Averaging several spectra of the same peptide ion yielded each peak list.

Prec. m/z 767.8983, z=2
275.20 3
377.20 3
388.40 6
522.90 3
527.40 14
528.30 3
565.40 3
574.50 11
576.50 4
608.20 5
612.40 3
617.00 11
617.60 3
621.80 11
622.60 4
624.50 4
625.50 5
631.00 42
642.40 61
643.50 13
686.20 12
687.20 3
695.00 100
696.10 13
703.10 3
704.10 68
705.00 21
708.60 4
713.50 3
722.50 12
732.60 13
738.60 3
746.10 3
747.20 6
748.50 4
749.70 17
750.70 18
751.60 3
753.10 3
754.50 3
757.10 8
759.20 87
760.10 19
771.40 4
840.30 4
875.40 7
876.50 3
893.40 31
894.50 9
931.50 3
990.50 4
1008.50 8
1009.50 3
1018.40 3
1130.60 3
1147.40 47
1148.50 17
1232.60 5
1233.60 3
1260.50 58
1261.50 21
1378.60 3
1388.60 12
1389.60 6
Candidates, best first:
#1 RKLEDEC[Carbamidomethyl]SELKK (confidence 99%)
Modified residues: carbamidomethylation on C7
Molecular formula: C63H111N19O23S
Intensity explained: 66%
Identified fragments: y2 +KK = 275.20; y7 = 893.40; y8 +D = 1008.50; y11 +KLE = 1378.60; b4 = 527.40; b5 +D = 642.40; b6 +E = 771.40; b7 +C[Carbamidomethyl] = 931.50; b8 +S = 1018.40; b9 +E = 1147.40; b9²⁺ = 574.50; b10 +L = 1260.50; b10²⁺ = 631.00; b11 +K = 1388.60; b11²⁺ = 695.00; y7-H2O = 875.40; y10-H2O²⁺ = 617.00; b10-H2O²⁺ = 621.80; precursor-H2O²⁺ = 759.20; b4 iso1 = 528.30; b5 iso1 = 643.50; y7-H2O iso1 = 876.50; y7 iso1 = 894.50; y8 iso1 = 1009.50; b9 iso1 = 1148.50; b10 iso1 = 1261.50; b11 iso1 = 1389.60

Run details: This one is from Rattus norvegicus. Ions fragmented via CID. Fragment masses are of low resolution, good to about 0.5 m/z.